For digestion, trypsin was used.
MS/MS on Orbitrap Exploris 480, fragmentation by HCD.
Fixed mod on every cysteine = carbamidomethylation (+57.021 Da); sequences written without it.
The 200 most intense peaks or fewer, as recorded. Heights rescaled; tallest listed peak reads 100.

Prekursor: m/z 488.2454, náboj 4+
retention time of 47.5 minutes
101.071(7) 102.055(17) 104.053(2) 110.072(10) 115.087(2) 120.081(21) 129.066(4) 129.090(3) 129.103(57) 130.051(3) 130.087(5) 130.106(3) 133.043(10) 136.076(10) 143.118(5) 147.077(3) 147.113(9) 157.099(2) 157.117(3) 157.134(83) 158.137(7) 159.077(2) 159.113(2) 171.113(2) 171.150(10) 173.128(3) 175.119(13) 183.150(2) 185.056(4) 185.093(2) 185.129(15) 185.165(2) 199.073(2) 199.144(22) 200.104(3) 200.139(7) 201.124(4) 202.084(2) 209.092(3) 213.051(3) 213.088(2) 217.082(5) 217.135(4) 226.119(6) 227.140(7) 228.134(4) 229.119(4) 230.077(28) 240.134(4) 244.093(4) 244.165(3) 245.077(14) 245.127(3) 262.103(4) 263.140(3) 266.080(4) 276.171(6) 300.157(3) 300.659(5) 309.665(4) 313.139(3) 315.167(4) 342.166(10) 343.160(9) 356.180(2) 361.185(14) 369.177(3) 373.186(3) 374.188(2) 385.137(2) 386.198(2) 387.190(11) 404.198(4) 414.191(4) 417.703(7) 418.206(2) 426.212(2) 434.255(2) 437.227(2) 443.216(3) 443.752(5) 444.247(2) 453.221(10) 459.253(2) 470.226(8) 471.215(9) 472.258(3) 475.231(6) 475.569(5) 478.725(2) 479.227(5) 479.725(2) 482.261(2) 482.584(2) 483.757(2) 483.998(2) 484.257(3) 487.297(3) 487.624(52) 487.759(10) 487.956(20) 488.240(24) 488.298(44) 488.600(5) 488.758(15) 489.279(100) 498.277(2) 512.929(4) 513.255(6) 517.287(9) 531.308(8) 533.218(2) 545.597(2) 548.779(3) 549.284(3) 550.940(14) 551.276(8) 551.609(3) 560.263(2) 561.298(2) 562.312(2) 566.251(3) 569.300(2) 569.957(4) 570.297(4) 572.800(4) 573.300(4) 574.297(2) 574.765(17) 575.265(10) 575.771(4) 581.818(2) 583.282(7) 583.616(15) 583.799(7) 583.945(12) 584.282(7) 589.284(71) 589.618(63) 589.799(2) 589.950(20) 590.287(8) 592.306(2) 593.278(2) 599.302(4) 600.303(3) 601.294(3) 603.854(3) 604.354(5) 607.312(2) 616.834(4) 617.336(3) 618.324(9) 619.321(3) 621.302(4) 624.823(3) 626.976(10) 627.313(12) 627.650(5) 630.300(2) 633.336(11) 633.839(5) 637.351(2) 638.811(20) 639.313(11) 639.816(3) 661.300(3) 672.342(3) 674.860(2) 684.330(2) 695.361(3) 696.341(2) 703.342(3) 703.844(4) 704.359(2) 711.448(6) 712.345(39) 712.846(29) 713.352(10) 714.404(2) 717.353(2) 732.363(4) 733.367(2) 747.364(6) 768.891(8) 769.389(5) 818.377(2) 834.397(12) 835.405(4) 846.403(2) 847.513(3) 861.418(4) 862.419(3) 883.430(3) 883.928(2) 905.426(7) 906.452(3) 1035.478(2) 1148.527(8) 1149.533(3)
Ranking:
1) AIDNIFKNEASEEKGER	99%
PTMs: none
Elemental formula: C82H132N24O31
Calculated monoisotopic mass: 1948.9490 Da
Precursor mass error: +1.8 ppm
Intensity explained: 47%
Cleavages seen: 13 of 16
Order not shown by the fragments: N8-E9, E13-K14, G15-E16
Fragment annotation:
  175.12 y1
  361.19 y3
  618.32 y5
  309.67 y5²⁺
  747.36 y6
  834.40 y7
  417.70 y7²⁺
  905.43 y8
  453.22 y8²⁺
  1148.53 y10
  574.77 y10²⁺
  638.81 y11²⁺
  426.21 y11³⁺
  712.35 y12²⁺
  475.23 y12³⁺
  768.89 y13²⁺
  512.93 y13³⁺
  550.94 y14³⁺
  883.43 y15²⁺
  589.28 y15³⁺
  626.98 y16³⁺
  185.13 b2
  300.16 b3
  472.26 y4-NH3
  601.29 y5-NH3
  300.66 y5-H2O²⁺
  566.25 y10-NH3²⁺
  630.30 y11-NH3²⁺
  703.34 y12-H2O²⁺
  703.84 y12-NH3²⁺
  157.13 a2
  159.08 int(AS)
  199.07 int(SE-H2O)
  200.14 int(NI-CO)
  201.12 int(ID-CO)
  202.08 int(DN-CO)
  217.08 int(SE)
  228.13 int(NI)
  229.12 int(ID)
  230.08 int(DN)
  244.09 int(NE)
  276.17 int(FK)
  315.17 int(EKG)
  343.16 int(IDN)
  369.18 int(EEK-H2O)
  387.19 int(EEK)
  102.06 E immonium
  120.08 F immonium
  158.14 a2 13C
  418.21 y7²⁺ 13C
  475.57 y12³⁺ 13C
  551.28 y14³⁺ 13C
  551.61 y14³⁺ 13C2
  575.27 y10²⁺ 13C
  575.77 y10²⁺ 13C2
  589.62 y15³⁺ 13C
  589.95 y15³⁺ 13C2
  590.29 y15³⁺ 13C3
  627.31 y16³⁺ 13C
  627.65 y16³⁺ 13C2
  639.31 y11²⁺ 13C
  639.82 y11²⁺ 13C2
  712.85 y12²⁺ 13C
  713.35 y12²⁺ 13C2
  769.39 y13²⁺ 13C
  835.41 y7 13C
  883.93 y15²⁺ 13C
  1149.53 y10 13C